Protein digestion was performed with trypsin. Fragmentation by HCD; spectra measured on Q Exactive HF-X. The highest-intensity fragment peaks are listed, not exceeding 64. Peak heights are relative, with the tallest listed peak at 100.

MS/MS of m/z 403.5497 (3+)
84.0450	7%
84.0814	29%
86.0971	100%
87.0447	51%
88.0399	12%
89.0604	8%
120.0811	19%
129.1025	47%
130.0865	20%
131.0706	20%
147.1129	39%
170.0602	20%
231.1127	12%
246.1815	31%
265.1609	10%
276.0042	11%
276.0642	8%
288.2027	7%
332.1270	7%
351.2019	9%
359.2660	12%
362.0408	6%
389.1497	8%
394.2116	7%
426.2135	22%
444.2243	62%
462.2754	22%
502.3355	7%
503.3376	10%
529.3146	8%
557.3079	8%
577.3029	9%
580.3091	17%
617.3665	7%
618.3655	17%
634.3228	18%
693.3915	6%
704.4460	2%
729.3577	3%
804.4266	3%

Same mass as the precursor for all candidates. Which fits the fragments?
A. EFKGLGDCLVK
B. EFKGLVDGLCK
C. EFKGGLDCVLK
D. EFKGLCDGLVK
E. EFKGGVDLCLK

Selected: A, EFKGLGDCLVK. Matched b and y ions: 7 for A, 3 for B, 5 for C, 5 for D and 2 for E.

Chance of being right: 0.99
Assignments:
* 84.0450 = imm(E-H2O)
* 84.0814 = imm(K-NH3)
* 86.0971 = imm(L/I)
* 88.0399 = imm(D)
* 120.0811 = imm(F)
* 129.1025 = y(1)-H2O
* 130.0865 = y(1)-NH3
* 147.1129 = y(1)
* 246.1815 = y(2)
* 276.0642 = internal-GDC
* 332.1270 = internal-DCL
* 359.2660 = y(3)
* 389.1497 = internal-LGDC
* 444.2243 = b(4)-H2O
* 462.2754 = y(4)
* 557.3079 = b(5)-H2O
* 577.3029 = y(5)
* 634.3228 = y(6)
* 729.3577 = b(7)-H2O
* 804.4266 = y(8)